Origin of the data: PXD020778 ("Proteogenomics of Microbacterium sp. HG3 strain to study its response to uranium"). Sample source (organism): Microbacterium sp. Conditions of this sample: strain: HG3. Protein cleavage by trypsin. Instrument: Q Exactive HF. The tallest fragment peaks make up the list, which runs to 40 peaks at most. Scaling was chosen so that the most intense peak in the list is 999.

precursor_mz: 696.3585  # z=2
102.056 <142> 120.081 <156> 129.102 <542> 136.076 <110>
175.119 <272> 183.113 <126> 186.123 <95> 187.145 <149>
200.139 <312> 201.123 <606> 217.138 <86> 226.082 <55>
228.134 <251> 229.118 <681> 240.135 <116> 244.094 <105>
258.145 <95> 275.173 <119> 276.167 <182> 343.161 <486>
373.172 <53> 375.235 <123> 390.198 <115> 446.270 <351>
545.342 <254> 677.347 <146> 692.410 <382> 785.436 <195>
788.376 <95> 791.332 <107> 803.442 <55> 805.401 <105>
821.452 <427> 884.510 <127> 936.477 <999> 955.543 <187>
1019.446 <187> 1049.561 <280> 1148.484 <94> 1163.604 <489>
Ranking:
1. VENLDEFVAVTR, probability 90%
PTMs: none; Chemical formula: C61H98N16O21; Calculated mass: 1390.7092 Da; Order not fixed by the main ion series: V1-E2
Peak annotations: 936.48: y8; 229.12: b2; 201.12: a2; 1163.60: y10; 343.16: b3; 821.45: y7; 692.41: y6; 446.27: y4; 200.14: internal NL-CO; 1049.56: y9; 175.12: y1; 545.34: y5; 228.13: internal NL; 276.17: y2; 120.08: F immonium; 102.06: E immonium; 375.24: y3; 244.09: internal EN; 226.08: internal EN-H2O; 803.44: y7-H2O
Likely also present: KLTAEELVALNVQSTVDQK [z=3] - 275.17: y2; 390.20: y3; 677.35: y6; 785.44: b7; 805.40: y7; 884.51: b8; 955.54: b9